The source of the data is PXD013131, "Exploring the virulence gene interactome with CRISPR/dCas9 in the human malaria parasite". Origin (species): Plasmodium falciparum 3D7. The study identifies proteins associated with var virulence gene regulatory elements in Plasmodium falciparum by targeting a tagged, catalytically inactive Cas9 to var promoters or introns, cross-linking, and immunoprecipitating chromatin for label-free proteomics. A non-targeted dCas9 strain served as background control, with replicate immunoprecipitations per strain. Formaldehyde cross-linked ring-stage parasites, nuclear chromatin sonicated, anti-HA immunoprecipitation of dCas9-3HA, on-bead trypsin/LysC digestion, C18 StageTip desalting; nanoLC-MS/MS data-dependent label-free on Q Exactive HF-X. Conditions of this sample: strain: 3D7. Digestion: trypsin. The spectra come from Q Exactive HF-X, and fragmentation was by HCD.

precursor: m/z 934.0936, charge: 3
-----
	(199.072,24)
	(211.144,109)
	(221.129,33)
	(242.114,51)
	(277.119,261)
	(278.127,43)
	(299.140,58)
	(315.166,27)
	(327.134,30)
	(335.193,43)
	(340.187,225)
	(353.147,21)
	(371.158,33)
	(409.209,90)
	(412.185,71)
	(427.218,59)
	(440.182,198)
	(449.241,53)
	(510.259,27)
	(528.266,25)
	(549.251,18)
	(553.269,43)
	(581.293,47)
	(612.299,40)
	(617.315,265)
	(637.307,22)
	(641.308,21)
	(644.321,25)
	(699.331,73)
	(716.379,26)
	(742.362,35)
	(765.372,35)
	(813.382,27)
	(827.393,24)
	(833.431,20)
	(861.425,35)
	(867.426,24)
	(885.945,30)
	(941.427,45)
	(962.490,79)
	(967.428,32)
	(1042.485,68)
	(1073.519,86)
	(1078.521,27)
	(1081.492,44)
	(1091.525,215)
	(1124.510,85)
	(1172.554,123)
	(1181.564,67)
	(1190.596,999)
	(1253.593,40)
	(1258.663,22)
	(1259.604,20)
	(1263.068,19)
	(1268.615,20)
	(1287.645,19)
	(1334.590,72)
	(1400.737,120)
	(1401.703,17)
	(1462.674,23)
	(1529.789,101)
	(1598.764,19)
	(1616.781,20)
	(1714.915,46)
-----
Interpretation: [Acetyl]-AYYLSNLNNNEKYETNQSYNSTK
Posterior probability: 0.99
Modifications: acetylation on the N-terminus | Bonds covered: 13 of 22 | Source protein: Ras-related protein Rab-5C (PF3D7_0106800, Q8I274) | Protein positions: 2-24 | Residues whose order the peaks leave open: A1-Y2, S5-L7, N8-E11, Y13-E14, S21-K23
Peaks accounted for:
-----
	(199.072,24) unknown
	(211.144,109) unknown
	(221.129,33) unknown
	(242.114,51) unknown
	(277.119,261) b2
	(278.127,43) unknown
	(299.140,58) unknown
	(315.166,27) internal-LSN
	(327.134,30) unknown
	(335.193,43) y3
	(340.187,225) unknown
	(353.147,21) unknown
	(371.158,33) unknown
	(409.209,90) unknown
	(412.185,71) a3
	(427.218,59) unknown
	(440.182,198) b3
	(449.241,53) y4
	(510.259,27) unknown
	(528.266,25) unknown
	(549.251,18) unknown
	(553.269,43) b4
	(581.293,47) unknown
	(612.299,40) y5
	(617.315,265) unknown
	(637.307,22) unknown
	(641.308,21) unknown
	(644.321,25) unknown
	(699.331,73) y6
	(716.379,26) unknown
	(742.362,35) unknown
	(765.372,35) unknown
	(813.382,27) unknown
	(827.393,24) y7
	(833.431,20) unknown
	(861.425,35) unknown
	(867.426,24) b7
	(885.945,30) unknown
	(941.427,45) y8
	(962.490,79) unknown
	(967.428,32) y16(2+)
	(1042.485,68) y9
	(1073.519,86) unknown
	(1078.521,27) unknown
	(1081.492,44) unknown
	(1091.525,215) unknown
	(1124.510,85) y19(2+)
	(1172.554,123) y20-NH3(2+)
	(1181.564,67) unknown
	(1190.596,999) unknown
	(1253.593,40) y21-H2O(2+)
	(1258.663,22) unknown
	(1259.604,20) unknown
	(1263.068,19) unknown
	(1268.615,20) unknown
	(1287.645,19) unknown
	(1334.590,72) y11
	(1400.737,120) unknown
	(1401.703,17) unknown
	(1462.674,23) y12
	(1529.789,101) unknown
	(1598.764,19) unknown
	(1616.781,20) unknown
	(1714.915,46) unknown
-----